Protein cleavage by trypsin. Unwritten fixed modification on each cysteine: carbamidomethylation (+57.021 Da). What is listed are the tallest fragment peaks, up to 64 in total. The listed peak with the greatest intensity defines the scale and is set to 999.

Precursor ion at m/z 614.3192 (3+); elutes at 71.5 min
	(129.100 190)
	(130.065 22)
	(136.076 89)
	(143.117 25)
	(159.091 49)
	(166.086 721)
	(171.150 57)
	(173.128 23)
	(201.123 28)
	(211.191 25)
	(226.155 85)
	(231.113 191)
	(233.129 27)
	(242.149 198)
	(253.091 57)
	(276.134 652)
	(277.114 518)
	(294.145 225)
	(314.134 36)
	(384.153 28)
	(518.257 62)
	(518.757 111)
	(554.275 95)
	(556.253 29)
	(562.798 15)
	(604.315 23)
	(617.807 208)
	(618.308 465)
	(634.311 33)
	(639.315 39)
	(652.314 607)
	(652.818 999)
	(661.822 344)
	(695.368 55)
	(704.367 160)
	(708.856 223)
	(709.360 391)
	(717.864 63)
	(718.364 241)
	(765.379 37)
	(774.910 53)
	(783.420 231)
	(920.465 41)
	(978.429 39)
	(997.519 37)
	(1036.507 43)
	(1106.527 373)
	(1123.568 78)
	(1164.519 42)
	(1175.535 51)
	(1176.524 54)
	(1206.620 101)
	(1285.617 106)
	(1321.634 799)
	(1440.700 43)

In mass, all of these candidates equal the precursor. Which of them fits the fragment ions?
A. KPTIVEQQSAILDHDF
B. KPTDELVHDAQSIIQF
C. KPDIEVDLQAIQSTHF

B, namely KPTDELVHDAQSIIQF.

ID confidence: 99%
Peak identities: 166.086 y1; 173.128 int(SI-CO); 201.123 int(SI); 226.155 b2; 242.149 int(IQ); 253.091 int(HD); 276.134 y2-H2O; 277.114 y2-NH3; 294.145 y2; 314.134 int(PTD); 518.257 b9²⁺; 617.807 b11²⁺; 652.314 b12-H2O²⁺; 652.818 b12-NH3²⁺; 708.856 b13-H2O²⁺; 709.360 b13-NH3²⁺; 717.864 b13²⁺; 718.364 y6-NH3; 783.420 b7; 920.465 b8; 1106.527 b10; 1321.634 b12